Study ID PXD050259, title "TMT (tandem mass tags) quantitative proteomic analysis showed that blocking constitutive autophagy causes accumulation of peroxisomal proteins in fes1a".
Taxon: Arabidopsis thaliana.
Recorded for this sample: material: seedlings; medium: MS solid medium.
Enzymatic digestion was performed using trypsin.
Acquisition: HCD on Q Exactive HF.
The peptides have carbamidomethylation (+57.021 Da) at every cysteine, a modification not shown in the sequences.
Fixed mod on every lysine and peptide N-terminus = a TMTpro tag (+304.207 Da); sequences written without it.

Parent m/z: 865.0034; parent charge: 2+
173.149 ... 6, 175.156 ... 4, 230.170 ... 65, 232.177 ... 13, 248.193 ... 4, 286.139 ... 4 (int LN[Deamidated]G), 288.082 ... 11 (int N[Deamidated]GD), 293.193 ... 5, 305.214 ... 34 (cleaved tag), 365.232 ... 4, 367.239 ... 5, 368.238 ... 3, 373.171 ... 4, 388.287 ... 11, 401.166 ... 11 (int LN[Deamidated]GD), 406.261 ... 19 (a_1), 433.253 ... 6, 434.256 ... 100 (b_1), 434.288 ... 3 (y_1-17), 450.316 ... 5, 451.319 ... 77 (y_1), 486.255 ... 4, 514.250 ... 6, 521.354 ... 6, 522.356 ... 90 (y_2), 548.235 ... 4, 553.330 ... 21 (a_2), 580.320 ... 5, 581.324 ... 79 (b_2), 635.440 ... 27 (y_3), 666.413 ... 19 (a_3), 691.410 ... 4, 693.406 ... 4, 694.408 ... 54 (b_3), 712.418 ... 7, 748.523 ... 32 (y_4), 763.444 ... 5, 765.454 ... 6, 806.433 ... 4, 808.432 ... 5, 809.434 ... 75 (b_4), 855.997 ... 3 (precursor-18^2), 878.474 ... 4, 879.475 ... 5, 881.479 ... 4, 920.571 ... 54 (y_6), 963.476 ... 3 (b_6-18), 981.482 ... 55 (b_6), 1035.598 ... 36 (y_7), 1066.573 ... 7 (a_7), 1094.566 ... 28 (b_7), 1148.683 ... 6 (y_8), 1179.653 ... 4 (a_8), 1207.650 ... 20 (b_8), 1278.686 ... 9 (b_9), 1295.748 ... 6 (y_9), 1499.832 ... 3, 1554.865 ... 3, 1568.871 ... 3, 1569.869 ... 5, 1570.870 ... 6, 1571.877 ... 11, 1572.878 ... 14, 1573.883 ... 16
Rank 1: EFLN[Deamidated]GDLIAK (prob. 0.99)
PTMs: deamidation on N4
Elemental formula: C67[13C]14H131N13[15N]4O23
Error: -1.9 ppm
Matched intensity: 77%
Bond coverage: 8 of 9
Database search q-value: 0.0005
Observed mass: 1727.992 Da
Order not fixed by the main ion series: G5-D6